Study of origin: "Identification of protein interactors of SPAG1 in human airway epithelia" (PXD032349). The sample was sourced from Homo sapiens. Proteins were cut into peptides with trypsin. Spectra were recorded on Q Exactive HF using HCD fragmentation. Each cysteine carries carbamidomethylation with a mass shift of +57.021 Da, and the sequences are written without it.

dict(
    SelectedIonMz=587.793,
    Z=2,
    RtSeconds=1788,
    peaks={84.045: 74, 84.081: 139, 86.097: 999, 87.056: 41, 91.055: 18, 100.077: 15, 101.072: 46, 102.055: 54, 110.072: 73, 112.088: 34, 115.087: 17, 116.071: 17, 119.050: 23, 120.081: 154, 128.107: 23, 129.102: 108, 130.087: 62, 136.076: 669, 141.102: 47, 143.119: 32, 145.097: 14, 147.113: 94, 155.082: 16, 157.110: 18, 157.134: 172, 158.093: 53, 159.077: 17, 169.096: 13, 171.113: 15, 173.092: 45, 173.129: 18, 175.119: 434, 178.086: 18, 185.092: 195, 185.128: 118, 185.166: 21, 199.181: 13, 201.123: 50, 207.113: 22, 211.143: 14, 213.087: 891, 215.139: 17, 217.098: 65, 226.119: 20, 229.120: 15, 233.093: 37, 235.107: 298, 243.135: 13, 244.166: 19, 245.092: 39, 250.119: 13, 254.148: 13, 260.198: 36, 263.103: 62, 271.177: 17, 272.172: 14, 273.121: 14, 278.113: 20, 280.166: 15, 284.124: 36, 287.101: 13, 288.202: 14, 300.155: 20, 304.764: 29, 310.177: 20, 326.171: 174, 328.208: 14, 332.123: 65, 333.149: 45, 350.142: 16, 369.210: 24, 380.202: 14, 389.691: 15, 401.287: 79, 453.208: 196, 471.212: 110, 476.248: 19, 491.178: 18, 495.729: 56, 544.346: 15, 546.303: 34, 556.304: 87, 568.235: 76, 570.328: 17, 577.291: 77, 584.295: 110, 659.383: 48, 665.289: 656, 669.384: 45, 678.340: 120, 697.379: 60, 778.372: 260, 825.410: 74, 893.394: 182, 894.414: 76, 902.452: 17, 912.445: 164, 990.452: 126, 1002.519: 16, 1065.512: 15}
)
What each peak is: 86.097 [immonium L/I]; 213.087 [internal PD]; 136.076 [immonium Y]; 665.289 [y5]; 175.119 [y1]; 778.372 [y6]; 453.208 [y3]; 185.092 [internal PD-CO]; 893.394 [y7]; 326.171 [internal PDL]; 157.134 [a2]; 990.452 [y8]; 185.128 [b2]; 568.235 [y4]; 495.729 [y8++]; 158.093 [y1-NH3]; 201.123 [internal DL-CO]; 141.102 [internal AP-CO]; 333.149 [y5++]; 284.124 [internal APD]; 112.088 [immonium R-NH3]; 157.110 [y1-H2O]; 491.178 [internal PDYD]; 389.691 [y6++]; 229.120 [internal DL]; 273.121 [y2-NH3]; 211.143 [internal LP]; 169.096 [internal AP]
Plausible peptides:
  IAPDLPDYDR (prob. 0.99)
Monoisotopic mass: 1173.5666 Da; Explained intensity: 63%; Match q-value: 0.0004; Source protein: DISP complex protein LRCH3 (LRCH3, Q96II8); Organism: Homo sapiens
Apparently also in the isolation window: RGPCIIYNEDNGIIK, charge 3, m/z 587.97; its peaks: 147.113 [y1]; 260.198 [y2]; 471.212 [b4]; 544.346 [y5]; 584.295 [b5]; 697.379 [b6]; 902.452 [y8]; 1065.512 [y9]